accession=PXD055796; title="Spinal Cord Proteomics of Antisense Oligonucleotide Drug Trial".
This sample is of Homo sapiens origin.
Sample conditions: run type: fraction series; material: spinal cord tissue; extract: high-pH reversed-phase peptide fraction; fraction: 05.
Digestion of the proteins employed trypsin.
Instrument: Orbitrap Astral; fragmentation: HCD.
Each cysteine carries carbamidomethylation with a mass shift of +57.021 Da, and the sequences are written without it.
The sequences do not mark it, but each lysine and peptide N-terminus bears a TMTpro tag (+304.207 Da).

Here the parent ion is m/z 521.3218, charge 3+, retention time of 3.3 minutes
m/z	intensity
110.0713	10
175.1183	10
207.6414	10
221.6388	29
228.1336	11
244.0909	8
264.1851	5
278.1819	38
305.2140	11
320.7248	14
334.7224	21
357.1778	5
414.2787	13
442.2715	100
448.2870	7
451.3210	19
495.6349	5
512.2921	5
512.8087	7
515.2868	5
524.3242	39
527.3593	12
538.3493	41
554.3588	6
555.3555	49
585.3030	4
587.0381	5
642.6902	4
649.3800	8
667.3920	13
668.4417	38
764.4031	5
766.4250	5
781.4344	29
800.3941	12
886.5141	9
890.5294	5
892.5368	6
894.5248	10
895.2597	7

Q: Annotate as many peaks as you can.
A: 451.32 -> y1 +K | 538.35 -> y2 +S | 667.39 -> y3 +E | 781.43 -> y4 +N | 894.52 -> y5 +I | 442.27 -> b1 +H | 221.64 -> b1++ | 555.36 -> b2 +I | 278.18 -> b2++ | 668.44 -> b3 +L | 334.72 -> b3++ | 448.29 -> b5++ +IN | 512.81 -> b6++ +E | 649.38 -> y3-H2O | 764.40 -> y4-NH3 | 414.28 -> a1 | 527.36 -> a2 | 228.13 -> IN internal | 244.09 -> NE internal | 357.18 -> INE internal | 110.07 -> immonium H | 305.21 -> cleaved tag

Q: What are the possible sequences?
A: HILINESK (very strong)

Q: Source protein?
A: Trafficking protein particle complex subunit 8 (TRAPPC8, Q9Y2L5), residues 626 to 633.

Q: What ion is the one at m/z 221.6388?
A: m/z 221.6388 is assigned as b1++, that is, the first residue (H), charge 2+.

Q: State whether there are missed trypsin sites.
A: Zero missed sites.